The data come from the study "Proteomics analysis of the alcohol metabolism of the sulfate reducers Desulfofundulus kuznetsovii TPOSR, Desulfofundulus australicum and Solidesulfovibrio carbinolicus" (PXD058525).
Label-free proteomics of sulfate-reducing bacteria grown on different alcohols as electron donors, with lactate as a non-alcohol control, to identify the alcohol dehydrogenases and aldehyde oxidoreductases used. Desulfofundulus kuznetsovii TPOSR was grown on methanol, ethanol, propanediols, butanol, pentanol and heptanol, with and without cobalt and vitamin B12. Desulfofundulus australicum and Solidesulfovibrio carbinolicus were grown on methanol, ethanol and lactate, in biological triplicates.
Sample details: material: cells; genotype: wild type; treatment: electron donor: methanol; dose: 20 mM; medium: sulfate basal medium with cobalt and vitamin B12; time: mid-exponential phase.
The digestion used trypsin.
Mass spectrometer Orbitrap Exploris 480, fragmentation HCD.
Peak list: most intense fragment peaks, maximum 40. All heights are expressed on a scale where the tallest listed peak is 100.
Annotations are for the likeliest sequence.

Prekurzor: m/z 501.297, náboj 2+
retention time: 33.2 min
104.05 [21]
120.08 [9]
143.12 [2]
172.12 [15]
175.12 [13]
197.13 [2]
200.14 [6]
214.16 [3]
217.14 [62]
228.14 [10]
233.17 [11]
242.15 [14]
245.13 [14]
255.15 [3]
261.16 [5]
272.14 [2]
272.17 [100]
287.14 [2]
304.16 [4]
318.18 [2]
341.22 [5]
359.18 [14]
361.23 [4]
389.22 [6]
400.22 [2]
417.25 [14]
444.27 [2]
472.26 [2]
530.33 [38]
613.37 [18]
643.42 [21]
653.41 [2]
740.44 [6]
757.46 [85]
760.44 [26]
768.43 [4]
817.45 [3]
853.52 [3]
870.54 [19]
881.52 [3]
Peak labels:
y1 +R: 175.12
y2 +E: 304.16
y3 +L: 417.25
y4 +L: 530.33
y5 +I: 643.42
y6 +N: 757.46
y7 +L: 870.54
b2 +ML: 245.13
b3 +N: 359.18
b4 +I: 472.26
y2-17: 287.14
y3-17: 400.22
y6-17: 740.44
y7-17: 853.52
a2: 217.14
a4: 444.27
int LN-28: 200.14
int LN: 228.14
int LNI: 341.22
imm. M: 104.05
Plausible peptides:
1) MLNILLER | confident
Elemental formula: C44H80N12O12S | Measured neutral mass: 1000.579 Da